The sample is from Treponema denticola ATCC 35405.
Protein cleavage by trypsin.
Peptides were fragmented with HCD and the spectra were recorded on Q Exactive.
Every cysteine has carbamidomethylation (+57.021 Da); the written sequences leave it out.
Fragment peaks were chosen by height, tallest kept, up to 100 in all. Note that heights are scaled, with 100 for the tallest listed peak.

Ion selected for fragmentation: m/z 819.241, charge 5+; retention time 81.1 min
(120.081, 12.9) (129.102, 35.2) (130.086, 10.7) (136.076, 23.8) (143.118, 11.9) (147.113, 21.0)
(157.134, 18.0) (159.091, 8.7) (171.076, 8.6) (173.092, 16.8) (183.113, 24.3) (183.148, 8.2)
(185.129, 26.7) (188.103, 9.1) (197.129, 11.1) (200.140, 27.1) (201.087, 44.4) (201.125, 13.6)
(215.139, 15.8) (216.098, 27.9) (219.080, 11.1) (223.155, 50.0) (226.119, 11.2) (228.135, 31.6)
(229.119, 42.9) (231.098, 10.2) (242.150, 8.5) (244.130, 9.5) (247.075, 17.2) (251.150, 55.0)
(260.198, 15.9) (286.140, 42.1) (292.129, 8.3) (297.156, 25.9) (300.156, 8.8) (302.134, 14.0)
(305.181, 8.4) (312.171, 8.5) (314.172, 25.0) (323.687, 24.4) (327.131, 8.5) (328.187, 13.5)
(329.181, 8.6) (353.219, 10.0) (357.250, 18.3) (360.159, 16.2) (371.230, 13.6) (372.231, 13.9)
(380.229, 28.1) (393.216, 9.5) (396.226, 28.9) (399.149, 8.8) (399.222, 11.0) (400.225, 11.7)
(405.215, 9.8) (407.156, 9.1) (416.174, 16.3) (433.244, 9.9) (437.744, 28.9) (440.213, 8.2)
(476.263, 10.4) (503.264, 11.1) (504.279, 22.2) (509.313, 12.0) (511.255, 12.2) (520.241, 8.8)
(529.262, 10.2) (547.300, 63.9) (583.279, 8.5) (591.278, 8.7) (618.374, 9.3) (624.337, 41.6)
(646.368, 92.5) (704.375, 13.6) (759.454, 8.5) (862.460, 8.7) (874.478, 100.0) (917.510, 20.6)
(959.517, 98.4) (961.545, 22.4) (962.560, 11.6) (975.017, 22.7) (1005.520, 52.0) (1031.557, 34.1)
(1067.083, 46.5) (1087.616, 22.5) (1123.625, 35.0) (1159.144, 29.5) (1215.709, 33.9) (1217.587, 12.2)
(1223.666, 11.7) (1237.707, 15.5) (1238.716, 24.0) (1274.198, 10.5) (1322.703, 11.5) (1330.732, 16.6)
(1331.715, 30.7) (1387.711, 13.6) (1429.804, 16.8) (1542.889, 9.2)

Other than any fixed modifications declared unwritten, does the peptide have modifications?
No, nothing to report.

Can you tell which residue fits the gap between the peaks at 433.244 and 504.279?
Here the gap is 71.035, a match for alanine (A) with its residue mass of 71.037.

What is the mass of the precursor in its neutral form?
4091.169 Da [(m/z − 1.00728) × 5].

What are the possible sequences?
HIPAGAVIDMLAEINTEALALDYQIVDKKPGTSIAQGTK 0.99

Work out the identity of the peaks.
129.102 y1-H2O+; 130.086 y1-NH3+; 136.076 imm Y; 147.113 y1+; 157.134 int(LA-CO); 173.092 int(AE-CO); 183.113 int(SI-H2O); 185.129 int(LA); 188.103 int(NT-CO); 200.140 int(IN-CO); 201.087 int(AE); 201.125 int(SI); 216.098 int(NT); 219.080 int(DM-CO); 223.155 a2+; 226.119 int(PAG); 228.135 int(IN); 229.119 int(ID); 231.098 int(TE); 242.150 int(QI); 244.130 y5-NH3++; 247.075 int(DM); 251.150 b2+; 292.129 int(YQ); 297.156 int(PAGA); 300.156 int(ALD); 302.134 int(TEA); 305.181 y3+; 314.172 int(LAE); 323.687 b7++; 328.187 int(VID); 329.181 int(INT); 360.159 int(IDM); 380.229 b8++; 396.226 int(PAGAV); 399.222 int(AVID); 405.215 int(YQI); 407.156 int(DYQ); 433.244 y4+; 437.744 b9++; 476.263 b5+; 503.264 b10++; 504.279 y5+; 520.241 int(LDYQ); 547.300 b6+; 618.374 a7+; 646.368 b7+; 759.454 b8+; 862.460 y9+; 874.478 b9+; 917.510 y17++; 959.517 y10+; 975.017 y18++; 1005.520 b10+; 1031.557 y19++; 1067.083 y20++; 1087.616 y11+; 1123.625 y21++; 1159.144 y22++; 1215.709 y12+; 1223.666 y23++; 1274.198 y24++; 1322.703 y25-NH3++; 1330.732 y13+; 1429.804 y14+; 1542.889 y15+

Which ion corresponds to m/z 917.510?
You are looking at y17++ at m/z 917.510, which corresponds to the last 17 residues (YQIVDKKPGTSIAQGTK), charge 2+.